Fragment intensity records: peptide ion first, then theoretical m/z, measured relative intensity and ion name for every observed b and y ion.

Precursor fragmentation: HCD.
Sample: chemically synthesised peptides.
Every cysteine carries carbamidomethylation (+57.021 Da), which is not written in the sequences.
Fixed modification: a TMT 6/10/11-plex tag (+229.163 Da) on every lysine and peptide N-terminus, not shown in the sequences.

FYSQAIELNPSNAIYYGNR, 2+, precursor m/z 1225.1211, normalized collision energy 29
peak 826.430 I=100 = b5
peak 377.239 I=89 = b1
peak 1154.559 I=80 = y10
peak 1068.556 I=73 = b7
peak 755.393 I=70 = b4
peak 939.514 I=65 = b6
peak 540.302 I=52 = b2
peak 1181.640 I=42 = b8
peak 627.334 I=41 = b3
peak 672.310 I=30 = y5
peak 175.119 I=22 = y1
peak 346.183 I=20 = y3
peak 509.247 I=20 = y4
peak 856.431 I=14 = y7
peak 970.474 I=9 = y8
peak 1057.506 I=9 = y9
peak 289.162 I=4 = y2

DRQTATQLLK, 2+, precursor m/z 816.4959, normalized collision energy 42
peak 376.276 I=100 = y1
peak 489.360 I=38 = y2
peak 345.197 I=33 = b1
peak 644.401 I=31 = y9++
peak 501.298 I=30 = b2
peak 602.444 I=18 = y3
peak 515.778 I=15 = b7++
peak 1131.693 I=14 = y8
peak 1030.548 I=10 = b7
peak 831.550 I=9 = y5
peak 1143.632 I=9 = b8
peak 902.489 I=8 = b6
peak 1256.716 I=8 = b9
peak 572.320 I=7 = b8++
peak 730.502 I=6 = y4
peak 801.442 I=6 = b5
peak 629.357 I=5 = b3
peak 451.748 I=4 = b6++
peak 730.405 I=4 = b4
peak 1287.795 I=3 = y9

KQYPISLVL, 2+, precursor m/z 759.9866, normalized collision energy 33
peak 644.905 I=100 = b7++
peak 588.363 I=80 = b6++
peak 694.439 I=69 = b8++
peak 544.847 I=31 = b5++
peak 231.170 I=6 = y2
peak 878.550 I=6 = b3
peak 488.305 I=4 = b4++
peak 587.428 I=3 = b1
peak 715.487 I=3 = b2
peak 1088.687 I=3 = b5
peak 641.423 I=2 = y6
peak 1175.719 I=2 = b6
peak 1288.803 I=2 = b7

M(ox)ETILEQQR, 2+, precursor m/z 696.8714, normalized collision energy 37
peak 175.119 I=100 = y1
peak 431.236 I=71 = y3
peak 786.447 I=32 = y6
peak 887.495 I=29 = y7
peak 1016.537 I=25 = y8
peak 673.363 I=20 = y5
peak 720.380 I=19 = b4
peak 560.279 I=15 = y4
peak 303.178 I=13 = y2
peak 607.296 I=11 = b3
peak 377.206 I=9 = b1
peak 833.464 I=9 = b5
peak 506.248 I=7 = b2
peak 962.507 I=7 = b6
peak 444.251 I=3 = y7++
peak 1090.565 I=3 = b7

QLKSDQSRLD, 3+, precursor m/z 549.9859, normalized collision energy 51
peak 358.229 I=100 = b1
peak 515.818 I=74 = b5++
peak 618.321 I=60 = y5
peak 471.313 I=41 = b2
peak 414.789 I=23 = b3++
peak 820.380 I=14 = y7
peak 490.262 I=11 = y4
peak 247.129 I=9 = y2
peak 403.230 I=9 = y3
peak 458.305 I=8 = b4++
peak 579.848 I=6 = b6++
peak 733.348 I=6 = y6
peak 202.119 I=5 = y3++
peak 623.364 I=4 = b7++
peak 134.045 I=3 = y1

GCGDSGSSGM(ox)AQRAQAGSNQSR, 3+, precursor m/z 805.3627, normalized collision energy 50
peak 619.271 I=100 = b4
peak 175.119 I=80 = y1
peak 719.343 I=51 = y7
peak 918.439 I=44 = y9
peak 763.324 I=41 = b6
peak 504.252 I=31 = y4
peak 648.306 I=29 = y6
peak 994.410 I=27 = b9
peak 287.192 I=26 = b1
peak 850.356 I=26 = b7
peak 847.402 I=24 = y8
peak 706.303 I=22 = b5
peak 447.222 I=21 = b2
peak 591.284 I=16 = y5
peak 262.151 I=15 = y2
peak 390.210 I=15 = y3
peak 637.321 I=15 = y12++
peak 937.388 I=9 = b8

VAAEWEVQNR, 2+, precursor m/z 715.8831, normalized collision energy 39
peak 600.355 I=100 = b4
peak 329.239 I=96 = b1
peak 915.477 I=76 = b6
peak 175.119 I=67 = y1
peak 516.289 I=63 = y4
peak 400.276 I=60 = b2
peak 1102.528 I=60 = y9
peak 786.435 I=49 = b5
peak 831.411 I=47 = y6
peak 471.313 I=43 = b3
peak 1031.490 I=23 = y8
peak 1014.546 I=18 = b7
peak 289.162 I=16 = y2
peak 417.220 I=16 = y3
peak 960.453 I=13 = y7
peak 645.331 I=11 = y5
peak 1142.604 I=6 = b8
peak 416.209 I=1 = y6++